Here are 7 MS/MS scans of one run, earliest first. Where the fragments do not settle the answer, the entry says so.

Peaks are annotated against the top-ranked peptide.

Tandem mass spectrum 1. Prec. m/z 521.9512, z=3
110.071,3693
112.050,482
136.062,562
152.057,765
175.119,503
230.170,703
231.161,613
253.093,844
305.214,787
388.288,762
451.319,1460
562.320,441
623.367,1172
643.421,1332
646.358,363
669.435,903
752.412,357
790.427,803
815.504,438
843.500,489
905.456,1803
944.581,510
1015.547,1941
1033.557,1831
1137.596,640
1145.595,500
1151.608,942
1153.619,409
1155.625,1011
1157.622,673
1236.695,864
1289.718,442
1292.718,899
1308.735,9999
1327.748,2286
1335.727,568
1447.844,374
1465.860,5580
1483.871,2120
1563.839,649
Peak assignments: 231.161 b1^2, 305.214 tag ion, 451.319 y1, 623.367 y3, 643.421 b3-H3PO4, 752.412 y4, 843.500 b5-H3PO4, 1015.547 b7-H3PO4, 1563.839 precursor
Top hit: (tmtpro)-RLS(ph)AEGDK(tmtpro) (90%)
Cleavages seen: 4 of 7 | Protein: Zinc finger, SWIM-type containing 8 (Zswim8, A0A8I6B124) | Order not fixed by the main ion series: L2-A4, G6-D7

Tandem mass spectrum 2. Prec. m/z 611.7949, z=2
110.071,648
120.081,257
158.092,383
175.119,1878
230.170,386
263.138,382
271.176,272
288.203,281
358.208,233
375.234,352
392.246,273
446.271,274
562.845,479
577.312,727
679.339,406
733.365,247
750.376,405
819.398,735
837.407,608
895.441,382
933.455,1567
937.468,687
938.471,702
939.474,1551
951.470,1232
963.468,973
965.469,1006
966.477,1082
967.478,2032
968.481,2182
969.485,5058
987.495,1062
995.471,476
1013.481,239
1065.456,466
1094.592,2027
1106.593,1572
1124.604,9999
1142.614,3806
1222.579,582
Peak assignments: 158.092 y1-NH3, 175.119 y1, 271.176 y2-NH3, 288.203 y2, 358.208 y3-NH3, 375.234 y3, 392.246 b1, 446.271 y4, 577.312 y5, 679.339 b4-H3PO4, 733.365 y7-H3PO4, 750.376 b5-H3PO4, 837.407 b6-H3PO4, 1222.579 precursor
Top hit: (tmtpro)-SSS(ph)MASLR (45%); or (tmtpro)-SS(ph)SMASLR (45%)
Positional isomers that this scan does not fully resolve.
Protein: ubiquitinyl hydrolase 1 (Usp31, D3ZU27)

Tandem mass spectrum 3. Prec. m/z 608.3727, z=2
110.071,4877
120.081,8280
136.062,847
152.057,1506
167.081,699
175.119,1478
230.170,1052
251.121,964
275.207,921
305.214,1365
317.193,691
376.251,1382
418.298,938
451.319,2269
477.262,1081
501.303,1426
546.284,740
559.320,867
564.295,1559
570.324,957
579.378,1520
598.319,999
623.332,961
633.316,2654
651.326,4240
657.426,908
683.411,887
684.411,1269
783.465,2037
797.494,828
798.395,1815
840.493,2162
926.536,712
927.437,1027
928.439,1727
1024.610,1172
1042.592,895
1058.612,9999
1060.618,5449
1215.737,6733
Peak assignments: 175.119 y1, 305.214 tag ion, 317.193 y3, 376.251 b1, 559.320 y5, 657.426 b4, 840.493 y8, 1215.737 precursor
Top hit: (tmtpro)-APALLEAAR (90%)
Cleavages seen: 4 of 8 | Protein: PiggyBac transposable element derived 5 (Pgbd5, D3ZSZ4) | Order not fixed by the main ion series: P2-L4, L5-E6

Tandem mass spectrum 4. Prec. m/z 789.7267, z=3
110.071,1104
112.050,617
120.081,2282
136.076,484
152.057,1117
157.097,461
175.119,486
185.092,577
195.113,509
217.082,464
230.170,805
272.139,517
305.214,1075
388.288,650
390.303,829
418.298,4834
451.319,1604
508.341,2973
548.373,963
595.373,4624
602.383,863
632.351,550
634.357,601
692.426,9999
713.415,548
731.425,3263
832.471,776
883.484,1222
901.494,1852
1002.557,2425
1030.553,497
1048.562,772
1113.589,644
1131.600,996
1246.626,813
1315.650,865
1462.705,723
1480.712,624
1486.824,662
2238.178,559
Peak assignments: 120.081 immonium F, 157.097 internal PS-CO, 185.092 internal PS, 195.113 internal PP, 217.082 internal SE, 305.214 tag ion, 390.303 a1, 418.298 b1, 451.319 y1, 508.341 y2, 595.373 y3, 602.383 b3, 692.426 y4, 713.415 b4-H2O, 731.425 b4, 832.471 b5, 901.494 b6-H3PO4, 1048.562 b7-H3PO4, 1480.712 b11-H3PO4
Top hit: (tmtpro)-LPSETS(ph)FTDSEPPSGK(tmtpro) (75%); or (tmtpro)-LPSETSFTDS(ph)EPPSGK(tmtpro) (15%); or (tmtpro)-LPSETSFT(ph)DSEPPSGK(tmtpro) (5%)
Positional isomers that this scan does not fully resolve.
Protein: Rap guanine nucleotide exchange factor 1 (Rapgef1, A0A8I6A6H6)

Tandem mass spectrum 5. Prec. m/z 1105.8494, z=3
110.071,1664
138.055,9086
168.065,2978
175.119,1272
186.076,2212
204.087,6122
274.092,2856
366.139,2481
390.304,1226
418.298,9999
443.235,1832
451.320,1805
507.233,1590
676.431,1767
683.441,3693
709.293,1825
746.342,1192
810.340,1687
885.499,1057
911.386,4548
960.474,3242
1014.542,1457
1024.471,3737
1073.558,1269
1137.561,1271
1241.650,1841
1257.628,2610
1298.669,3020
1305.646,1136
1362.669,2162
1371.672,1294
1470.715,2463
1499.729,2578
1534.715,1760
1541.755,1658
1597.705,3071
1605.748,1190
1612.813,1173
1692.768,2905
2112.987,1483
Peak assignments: 175.119 y1, 390.304 a1, 418.298 b1, 443.235 y5-CH4SO, 507.233 y5, 683.441 b4-H3PO4, 709.293 y7, 746.342 y8-CH4SO, 810.340 y8, 885.499 b6-H3PO4, 911.386 y9, 960.474 y10-CH4SO, 1014.542 b7-H3PO4, 1024.471 y10, 1073.558 y11-CH4SO, 1137.561 y11, 1241.650 y13-CH4SO, 1257.628 b9-H3PO4, 1298.669 y14-CH4SO, 1305.646 y13, 1362.669 y14, 1371.672 b10-H3PO4, 1470.715 y16-CH4SO, 1499.729 b11-H3PO4, 1534.715 y16, 1541.755 y17-CH4SO, 1597.705 b11, 1605.748 y17, 1612.813 b12-H3PO4, 1692.768 b12-H2O
Top hit: (tmtpro)-LPS(ph)VSDENENQLAGDGPALLTTSDGAM(ox)GR (70%); or (tmtpro)-LPSVS(ph)DENENQLAGDGPALLTTSDGAM(ox)GR (25%)
Positional isomers that this scan does not fully resolve.
Protein: Consortin, connexin sorting protein (Cnst, A0A8I5ZKG8)

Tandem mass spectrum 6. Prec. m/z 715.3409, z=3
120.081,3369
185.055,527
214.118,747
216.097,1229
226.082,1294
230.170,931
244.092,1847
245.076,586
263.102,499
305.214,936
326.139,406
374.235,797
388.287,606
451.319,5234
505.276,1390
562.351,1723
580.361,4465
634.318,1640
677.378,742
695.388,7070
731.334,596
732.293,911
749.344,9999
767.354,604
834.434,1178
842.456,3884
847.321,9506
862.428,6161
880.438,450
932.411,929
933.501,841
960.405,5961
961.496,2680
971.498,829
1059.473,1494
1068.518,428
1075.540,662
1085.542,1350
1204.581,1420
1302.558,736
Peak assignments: 120.081 immonium F, 214.118 internal VN, 216.097 internal NE-CO, 226.082 internal NE-H2O, 244.092 internal NE, 245.076 internal ED, 263.102 internal FD, 305.214 tag ion, 451.319 y1, 505.276 b2-H3PO4, 562.351 y2-H2O, 580.361 y2, 634.318 b3-H3PO4, 677.378 y3-H2O, 695.388 y3, 732.293 b3, 749.344 b4-H3PO4, 842.456 y4, 847.321 b4, 862.428 b5-H3PO4, 932.411 a5, 960.405 b5, 961.496 b6-H3PO4, 971.498 y5, 1059.473 b6, 1068.518 y6-NH3, 1075.540 b7-H3PO4, 1085.542 y6, 1204.581 b8-H3PO4, 1302.558 b8
Top hit: (tmtpro)-S(ph)MEDLVNEFDEK(tmtpro) (99%)
Cleavages seen: 9 of 11 | Protein: Fasciculation and elongation protein zeta-1 (Fez1, P97577) | Order not fixed by the main ion series: S1-E3

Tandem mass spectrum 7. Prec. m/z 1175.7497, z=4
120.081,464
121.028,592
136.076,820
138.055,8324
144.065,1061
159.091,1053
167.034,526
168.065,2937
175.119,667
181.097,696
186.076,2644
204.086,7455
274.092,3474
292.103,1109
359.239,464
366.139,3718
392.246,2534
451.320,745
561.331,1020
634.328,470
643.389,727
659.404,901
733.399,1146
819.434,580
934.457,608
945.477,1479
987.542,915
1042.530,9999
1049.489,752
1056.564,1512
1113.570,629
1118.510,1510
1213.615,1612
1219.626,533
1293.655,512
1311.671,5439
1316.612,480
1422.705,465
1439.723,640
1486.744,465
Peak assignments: 120.081 immonium F, 159.091 immonium W, 175.119 y1, 392.246 b1, 634.328 y6, 659.404 b4, 733.399 y7, 819.434 b5, 934.457 b6, 945.477 y9, 1042.530 y10, 1049.489 b7, 1113.570 y11, 1118.510 b8-H3PO4, 1293.655 y13-H2O, 1311.671 y13, 1316.612 b10-H3PO4, 1422.705 y14-NH3, 1439.723 y14
Top hit: (tmtpro)-SPGLC(cam)DDS(ph)PTSC(cam)FGAGS(ph)PEEETLSWEQPTAPPDVFSGPAR (50%); or (tmtpro)-SPGLC(cam)DDS(ph)PTSC(cam)FGAGSPEEETLS(ph)WEQPTAPPDVFSGPAR (15%); or (tmtpro)-SPGLC(cam)DDS(ph)PTS(ph)C(cam)FGAGSPEEETLSWEQPTAPPDVFSGPAR (10%); or (tmtpro)-SPGLC(cam)DDS(ph)PTSC(cam)FGAGSPEEET(ph)LSWEQPTAPPDVFSGPAR (5%)
Positional isomers that this scan does not fully resolve.
Protein: von Willebrand factor A domain containing 5B2 (Vwa5b2, D4A7U5)

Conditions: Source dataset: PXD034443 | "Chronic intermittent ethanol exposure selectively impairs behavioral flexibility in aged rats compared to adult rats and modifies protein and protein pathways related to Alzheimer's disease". The sample was sourced from Rattus norvegicus. Experimental condition: material: hippocampus; time: young adult (8 weeks old at start); extract: phosphopeptide enrichment; tmt mix: ethanol gavage and water gavage rats; fraction: 10. The digestion used trypsin. Measured on Q Exactive HF.